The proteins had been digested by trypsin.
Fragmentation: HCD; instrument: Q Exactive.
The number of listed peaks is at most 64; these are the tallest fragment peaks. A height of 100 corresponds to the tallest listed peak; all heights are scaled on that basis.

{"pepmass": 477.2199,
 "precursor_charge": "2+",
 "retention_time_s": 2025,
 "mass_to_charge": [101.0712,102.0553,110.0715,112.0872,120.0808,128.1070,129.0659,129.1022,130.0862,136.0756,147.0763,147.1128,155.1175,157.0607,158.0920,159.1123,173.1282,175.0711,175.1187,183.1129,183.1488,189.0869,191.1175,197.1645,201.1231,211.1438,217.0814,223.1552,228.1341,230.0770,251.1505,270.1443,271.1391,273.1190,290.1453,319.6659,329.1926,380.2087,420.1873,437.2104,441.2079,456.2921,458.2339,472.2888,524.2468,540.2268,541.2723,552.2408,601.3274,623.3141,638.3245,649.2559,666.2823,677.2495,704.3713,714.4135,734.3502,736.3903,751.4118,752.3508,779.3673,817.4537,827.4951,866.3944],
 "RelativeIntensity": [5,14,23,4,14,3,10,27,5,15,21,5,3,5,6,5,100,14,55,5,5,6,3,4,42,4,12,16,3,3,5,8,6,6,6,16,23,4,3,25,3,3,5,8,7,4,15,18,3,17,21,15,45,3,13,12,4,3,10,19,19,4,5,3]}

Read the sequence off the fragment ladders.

Precursor neutral mass is 952.425 Da (m/z 477.2199, charge state 2+).

Reading from the C-terminal end, the y series starts at water plus a proton (19.018):
y1 175.1187: +156.1009 = R
y2 290.1453: +115.0266 = D
y3 437.2104: +147.0651 = F
y4 552.2408: +115.0304 = D
y5 666.2823: +114.0415 = N
y6 779.3673: +113.0850 = L/I
y7 866.3944: +87.0271 = S
Remainder from the last y ion to MH+: 87.04 = S

So the match is SSLNDFDR, and its mass works out to 952.425 Da. Caveat: nothing in these steps tells L from I.

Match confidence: confident
What each peak is:
112.0872 imm(R-NH3)
120.0808 imm(F)
147.0763 a2
157.0607 b2-H2O
158.0920 y1-NH3
175.0711 b2
175.1187 y1
270.1443 b3-H2O
273.1190 y2-NH3
290.1453 y2
420.1873 y3-NH3
437.2104 y3
552.2408 y4
649.2559 y5-NH3
666.2823 y5
779.3673 y6
866.3944 y7